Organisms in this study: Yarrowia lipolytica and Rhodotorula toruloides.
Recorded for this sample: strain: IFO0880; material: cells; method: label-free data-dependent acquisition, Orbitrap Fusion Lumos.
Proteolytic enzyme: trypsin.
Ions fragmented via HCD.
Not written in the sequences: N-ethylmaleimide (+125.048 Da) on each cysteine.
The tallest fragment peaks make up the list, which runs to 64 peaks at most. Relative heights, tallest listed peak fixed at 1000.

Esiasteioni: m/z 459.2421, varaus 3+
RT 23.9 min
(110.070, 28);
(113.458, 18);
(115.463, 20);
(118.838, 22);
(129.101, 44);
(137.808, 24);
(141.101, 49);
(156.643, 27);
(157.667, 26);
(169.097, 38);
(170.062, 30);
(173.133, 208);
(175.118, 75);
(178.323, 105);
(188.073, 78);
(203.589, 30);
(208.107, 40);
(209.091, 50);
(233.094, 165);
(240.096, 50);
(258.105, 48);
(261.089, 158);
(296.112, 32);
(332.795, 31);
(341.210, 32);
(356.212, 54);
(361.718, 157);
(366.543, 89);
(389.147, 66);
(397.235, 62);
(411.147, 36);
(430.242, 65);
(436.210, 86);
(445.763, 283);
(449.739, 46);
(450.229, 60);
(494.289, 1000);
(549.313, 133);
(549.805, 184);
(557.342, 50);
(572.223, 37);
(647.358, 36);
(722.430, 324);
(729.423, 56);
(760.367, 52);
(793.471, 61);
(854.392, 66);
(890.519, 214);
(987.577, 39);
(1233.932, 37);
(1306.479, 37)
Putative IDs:
1. MEQPPAPGRAPPK (prob. 90%)
PTMs: none; Formula: C60H98N18O17S; Calculated monoisotopic mass: 1374.7078 Da; Mass error: -2.4 ppm; Share of listed intensity explained: 60%; Backbone bonds with an ion: 5 of 12; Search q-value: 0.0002; Order not shown by the fragments: M1-E2, P7-K13
Assigned peaks: y10^2+ = 494.29 | y7 = 722.43 | y9^2+ = 445.76 | y9 = 890.52 | y11-17^2+ = 549.81 | a2 = 233.09 | b2 = 261.09 | y7^2+ = 361.72 | b3 = 389.15 | y8^2+ = 397.24 | y8 = 793.47 | internal PA-28 = 141.10 | y1-18 = 129.10 | y10 = 987.58 | internal PA = 169.10